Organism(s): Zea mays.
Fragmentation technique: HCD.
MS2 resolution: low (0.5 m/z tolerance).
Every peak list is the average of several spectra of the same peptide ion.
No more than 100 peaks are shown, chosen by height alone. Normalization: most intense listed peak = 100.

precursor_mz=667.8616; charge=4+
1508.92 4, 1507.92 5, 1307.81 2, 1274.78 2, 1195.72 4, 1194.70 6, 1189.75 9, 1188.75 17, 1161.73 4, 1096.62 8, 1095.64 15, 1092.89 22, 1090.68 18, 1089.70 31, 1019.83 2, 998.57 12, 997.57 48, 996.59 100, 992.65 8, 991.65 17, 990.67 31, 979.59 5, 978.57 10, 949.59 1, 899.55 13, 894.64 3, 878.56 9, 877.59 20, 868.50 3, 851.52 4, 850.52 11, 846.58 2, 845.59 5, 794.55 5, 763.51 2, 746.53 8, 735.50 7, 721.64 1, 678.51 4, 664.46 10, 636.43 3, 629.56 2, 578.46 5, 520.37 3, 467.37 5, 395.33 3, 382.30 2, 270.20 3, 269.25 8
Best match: SLNGLPVFPHVAEIVVPTAAHWADK - 0.90
Modifications: none; Cleavages seen: 7 of 24; Stretches of unproven order: S1-L5, P6-V11, A12-E13, T18-K25
Explained peaks: 467.37 b5-H2O; 664.46 b7-NH3; 899.55 y8; 978.57 y9-H2O; 996.59 y9; 997.57 y9 isotope; 1092.89 y20++; 1095.64 y10; 1096.62 y10 isotope; 1161.73 b11; 1194.70 y11; 1195.72 y11 isotope; 1307.81 y12; 1507.92 y14; 1508.92 y14 isotope